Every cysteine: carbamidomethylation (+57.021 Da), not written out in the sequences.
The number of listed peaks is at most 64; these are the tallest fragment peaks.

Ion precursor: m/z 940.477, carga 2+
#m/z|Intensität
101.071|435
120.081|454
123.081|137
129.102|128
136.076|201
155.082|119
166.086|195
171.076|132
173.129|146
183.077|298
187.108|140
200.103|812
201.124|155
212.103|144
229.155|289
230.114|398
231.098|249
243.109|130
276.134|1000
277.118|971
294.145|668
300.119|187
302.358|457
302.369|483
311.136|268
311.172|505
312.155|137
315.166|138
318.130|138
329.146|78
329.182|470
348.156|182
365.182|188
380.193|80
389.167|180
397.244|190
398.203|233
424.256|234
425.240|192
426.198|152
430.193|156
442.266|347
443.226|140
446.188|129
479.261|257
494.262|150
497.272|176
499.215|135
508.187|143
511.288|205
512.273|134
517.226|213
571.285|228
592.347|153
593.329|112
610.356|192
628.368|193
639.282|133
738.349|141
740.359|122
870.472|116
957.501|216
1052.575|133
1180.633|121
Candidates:
#1 QTVISVQNSLQSTEAQF (prob. 99%)
Mods: none | Calculated mass: 1878.9323 Da | Matched intensity: 69% | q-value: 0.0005 | Precursor neutral mass: 1878.939 Da | Order taken from the database: Q1-T2, S5-V6, Q7-N8, L10-E14
Explained peaks:
m/z 101.071: a1
m/z 120.081: Imm-F
m/z 166.086: y1
m/z 173.129: int TV-CO
m/z 187.108: int SV
m/z 200.103: int AQ
m/z 201.124: int TV
m/z 212.103: b2-H2O
m/z 230.114: b2
m/z 231.098: int TE
m/z 243.109: int QN
m/z 276.134: y2-H2O
m/z 277.118: y2-NH3
m/z 294.145: y2
m/z 300.119: int STE-H2O
m/z 311.136: int EAQ-H2O
m/z 311.172: b3-H2O
m/z 312.155: b3-NH3
m/z 315.166: int SVQ
m/z 318.130: int STE
m/z 329.146: int EAQ
m/z 329.182: b3
m/z 348.156: y3-NH3
m/z 365.182: y3
m/z 389.167: int STEA
m/z 424.256: b4-H2O
m/z 425.240: b4-NH3
m/z 430.193: int TEAQ
m/z 442.266: b4
m/z 443.226: int QNSL
m/z 446.188: int QSTE
m/z 511.288: b5-H2O
m/z 512.273: b5-NH3
m/z 610.356: b6-H2O
m/z 628.368: b6
m/z 870.472: b8
m/z 957.501: b9
m/z 1052.575: b10-H2O
m/z 1180.633: b11-H2O

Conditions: The sample material stems from Legionella pneumophila. Proteins were digested with trypsin. Instrument and fragmentation method: Q Exactive, HCD.